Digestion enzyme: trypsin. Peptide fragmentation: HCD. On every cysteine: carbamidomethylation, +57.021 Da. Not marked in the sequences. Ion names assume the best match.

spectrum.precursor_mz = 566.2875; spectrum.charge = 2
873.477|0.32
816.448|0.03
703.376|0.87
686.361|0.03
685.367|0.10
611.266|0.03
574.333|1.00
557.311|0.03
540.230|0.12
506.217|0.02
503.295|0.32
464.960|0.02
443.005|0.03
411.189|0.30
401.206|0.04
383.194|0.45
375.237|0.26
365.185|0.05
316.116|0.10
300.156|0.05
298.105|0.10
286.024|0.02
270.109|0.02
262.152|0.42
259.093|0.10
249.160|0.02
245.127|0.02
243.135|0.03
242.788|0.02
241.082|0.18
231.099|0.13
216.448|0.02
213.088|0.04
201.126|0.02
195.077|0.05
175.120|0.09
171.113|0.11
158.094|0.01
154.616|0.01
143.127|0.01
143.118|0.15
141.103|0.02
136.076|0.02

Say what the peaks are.
y1 175.120
y2 262.152
y3 375.237
y4 503.295
y5 574.333
y6 703.376
y8 873.477
b2 259.093
b3 316.116
y1-17 158.094
y2-17 245.127
y5-17 557.311
y6-18 685.367
b2-18 241.082
b3-18 298.105
b4-18 411.189
b5-18 540.230
b6-18 611.266
a2 231.099
internal-GL-28 143.118
internal-GL 171.113
internal-LE 243.135
internal-EGL 300.156

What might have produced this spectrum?
EEGLEAQISR (confidence 0.99)